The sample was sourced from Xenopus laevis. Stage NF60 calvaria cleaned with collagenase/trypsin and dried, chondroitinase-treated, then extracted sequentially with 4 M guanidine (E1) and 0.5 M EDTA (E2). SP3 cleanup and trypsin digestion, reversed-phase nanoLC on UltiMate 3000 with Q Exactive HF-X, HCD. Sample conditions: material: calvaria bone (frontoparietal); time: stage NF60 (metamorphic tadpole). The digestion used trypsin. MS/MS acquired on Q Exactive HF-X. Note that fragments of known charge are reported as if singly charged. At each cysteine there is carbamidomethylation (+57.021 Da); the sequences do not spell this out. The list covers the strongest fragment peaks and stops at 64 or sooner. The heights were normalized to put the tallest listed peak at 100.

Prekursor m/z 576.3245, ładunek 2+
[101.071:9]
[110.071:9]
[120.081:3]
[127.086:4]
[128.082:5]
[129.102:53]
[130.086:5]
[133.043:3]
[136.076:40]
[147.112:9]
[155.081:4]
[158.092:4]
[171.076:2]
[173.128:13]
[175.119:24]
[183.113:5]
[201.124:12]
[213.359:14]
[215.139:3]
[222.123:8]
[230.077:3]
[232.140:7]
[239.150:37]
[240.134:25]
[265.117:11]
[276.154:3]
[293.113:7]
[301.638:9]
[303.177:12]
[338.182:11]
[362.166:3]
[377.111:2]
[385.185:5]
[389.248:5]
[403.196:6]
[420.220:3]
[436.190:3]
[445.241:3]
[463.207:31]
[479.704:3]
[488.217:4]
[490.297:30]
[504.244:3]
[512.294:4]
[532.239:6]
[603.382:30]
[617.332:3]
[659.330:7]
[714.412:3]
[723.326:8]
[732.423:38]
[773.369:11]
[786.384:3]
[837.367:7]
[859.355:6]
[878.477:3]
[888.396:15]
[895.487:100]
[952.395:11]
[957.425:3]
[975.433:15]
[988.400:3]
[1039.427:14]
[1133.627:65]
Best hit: QKYEITTLR
Match probability: 99%
Close rivals: -
Mods: none; Formula: C51H86N14O16; Bonds covered: 7 of 8; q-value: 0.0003; Observed mass: 1150.634 Da
Annotated peaks: 101.071 is a1 | 136.076 is immonium Y | 158.092 is y1-NH3 | 175.119 is y1 | 215.139 is int(IT) | 239.150 is b2-H2O | 240.134 is b2-NH3 | 265.117 is int(YE-CO) | 293.113 is int(YE) | 389.248 is y3 | 403.196 is b3-NH3 | 420.220 is b3 | 490.297 is y4 | 512.294 is y8^2 | 532.239 is b4-NH3 | 603.382 is y5 | 714.412 is y6-H2O | 732.423 is y6 | 895.487 is y7